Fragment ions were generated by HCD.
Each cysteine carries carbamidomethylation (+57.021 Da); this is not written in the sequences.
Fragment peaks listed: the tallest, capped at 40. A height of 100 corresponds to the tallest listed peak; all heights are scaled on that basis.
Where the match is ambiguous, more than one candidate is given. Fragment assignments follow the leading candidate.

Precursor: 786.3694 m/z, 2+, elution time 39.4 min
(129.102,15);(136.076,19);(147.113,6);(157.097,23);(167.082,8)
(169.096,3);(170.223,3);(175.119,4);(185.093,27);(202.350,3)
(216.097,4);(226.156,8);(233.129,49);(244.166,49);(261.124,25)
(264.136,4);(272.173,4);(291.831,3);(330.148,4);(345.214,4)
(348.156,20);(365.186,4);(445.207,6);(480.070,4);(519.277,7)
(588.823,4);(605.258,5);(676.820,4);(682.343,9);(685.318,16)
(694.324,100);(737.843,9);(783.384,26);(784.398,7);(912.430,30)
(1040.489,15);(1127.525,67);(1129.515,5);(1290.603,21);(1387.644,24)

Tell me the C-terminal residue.
Lysine (K).

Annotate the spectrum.
129.10 y1-H2O, 136.08 imm(Y), 147.11 y1, 157.10 a2, 167.08 b2-H2O, 185.09 b2, 216.10 int. SQ, 226.16 y2-H2O, 233.13 int. PY-CO, 244.17 y2, 261.12 int. PY, 264.14 b3-H2O, 330.15 int. SPY-H2O, 345.21 y3, 348.16 int. SPY, 445.21 b4, 519.28 y5, 605.26 int. PYSQE, 682.34 y6, 685.32 y12-H2O++, 694.32 y12++, 737.84 y13++, 783.38 y7, 912.43 y8, 1040.49 y9, 1127.53 y10, 1290.60 y11, 1387.64 y12

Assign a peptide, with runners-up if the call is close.
PSPYSQETYSSTPK
Certainty: almost certain, 99%

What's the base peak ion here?
The signal at m/z 694.324 corresponds to y12++, namely the last 12 residues (PYSQETYSSTPK), charge 2+.

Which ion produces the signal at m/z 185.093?
The identity of the m/z 185.093 peak is b2: the first 2 residues (PS), charge 1+.

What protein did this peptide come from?
Inhibitory synaptic factor 2A (INSYN2A, Q6ZSG2), residues 448 to 461.

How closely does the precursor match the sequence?
A theoretical m/z of 786.3648 puts the error at +5.8 ppm.